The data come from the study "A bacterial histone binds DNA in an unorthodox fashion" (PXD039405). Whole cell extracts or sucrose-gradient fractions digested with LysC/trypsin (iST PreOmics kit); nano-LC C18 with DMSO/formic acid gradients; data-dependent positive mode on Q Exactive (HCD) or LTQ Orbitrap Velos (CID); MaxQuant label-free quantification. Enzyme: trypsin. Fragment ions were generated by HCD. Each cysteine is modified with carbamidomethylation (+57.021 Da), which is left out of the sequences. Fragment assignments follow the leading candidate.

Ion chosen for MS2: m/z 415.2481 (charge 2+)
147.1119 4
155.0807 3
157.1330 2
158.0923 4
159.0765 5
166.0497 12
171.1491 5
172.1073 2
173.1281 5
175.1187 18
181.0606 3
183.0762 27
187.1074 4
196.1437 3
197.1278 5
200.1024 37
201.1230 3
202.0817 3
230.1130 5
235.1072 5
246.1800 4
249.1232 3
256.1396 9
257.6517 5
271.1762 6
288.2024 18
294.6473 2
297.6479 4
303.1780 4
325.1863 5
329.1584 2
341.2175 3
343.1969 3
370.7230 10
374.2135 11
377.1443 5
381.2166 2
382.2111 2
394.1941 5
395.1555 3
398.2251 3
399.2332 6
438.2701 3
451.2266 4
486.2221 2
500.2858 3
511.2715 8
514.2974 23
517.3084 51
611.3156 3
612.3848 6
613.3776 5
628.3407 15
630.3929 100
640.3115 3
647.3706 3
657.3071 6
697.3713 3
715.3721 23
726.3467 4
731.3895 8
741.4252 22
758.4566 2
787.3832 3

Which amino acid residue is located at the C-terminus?
Arginine (R).

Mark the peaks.
y1-NH3 158.0923, a2 172.1073, y1 175.1187, b2-NH3 183.0762, b2 200.1024, int TQ 230.1130, y2-NH3 271.1762, y2 288.2024, int QLT-H2O 325.1863, int QLT 343.1969, y6-H2O 2+ 370.7230, y3-NH3 399.2332, y4-NH3 500.2858, y4 517.3084, y5-H2O 612.3848, y5 630.3929, y6-NH3 741.4252, y6 758.4566

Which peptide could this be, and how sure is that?
AQLTQIR
Confidence: 0.99

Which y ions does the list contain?
y1, y2, y4, y5 and y6.

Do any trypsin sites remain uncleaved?
No.